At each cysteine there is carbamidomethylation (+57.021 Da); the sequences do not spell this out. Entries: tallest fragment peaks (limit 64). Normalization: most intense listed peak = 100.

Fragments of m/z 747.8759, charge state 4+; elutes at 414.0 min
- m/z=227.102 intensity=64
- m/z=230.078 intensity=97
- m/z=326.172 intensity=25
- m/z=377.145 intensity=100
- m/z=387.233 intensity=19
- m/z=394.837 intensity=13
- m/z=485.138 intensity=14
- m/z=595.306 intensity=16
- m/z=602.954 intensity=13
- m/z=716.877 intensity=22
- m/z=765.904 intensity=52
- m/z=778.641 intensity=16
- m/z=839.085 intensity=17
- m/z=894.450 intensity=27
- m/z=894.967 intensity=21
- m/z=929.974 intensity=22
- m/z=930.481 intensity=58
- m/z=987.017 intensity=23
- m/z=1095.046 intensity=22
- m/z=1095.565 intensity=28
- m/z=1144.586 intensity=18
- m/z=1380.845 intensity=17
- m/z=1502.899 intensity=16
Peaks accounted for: y6++ (387.233) | y10++ (595.306) | y13++ (765.904) | y15++ (894.450) | y16++ (929.974) | b2 (230.078) | b3 (377.145) | int. PE (227.102) | int. VPE (326.172)
Candidate peptides: {"DNFVPEVSELAQEVIEVDSDTRDLLR": "good"}
Modifications: none
Monoisotopic mass: 2987.4724 Da
Neutral mass: 2987.474 Da

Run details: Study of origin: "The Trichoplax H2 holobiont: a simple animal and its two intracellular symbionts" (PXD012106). The specimen is from Trichoplax sp. H2. FASP digestion of pooled Trichoplax (10 or 30 animals), 0.8-3 ug peptide, nanoLC 75 cm C18 column with 460 min gradient, Q Exactive Plus. The sample: material: whole animals. Cleaved with trypsin. Precursor fragmentation: HCD.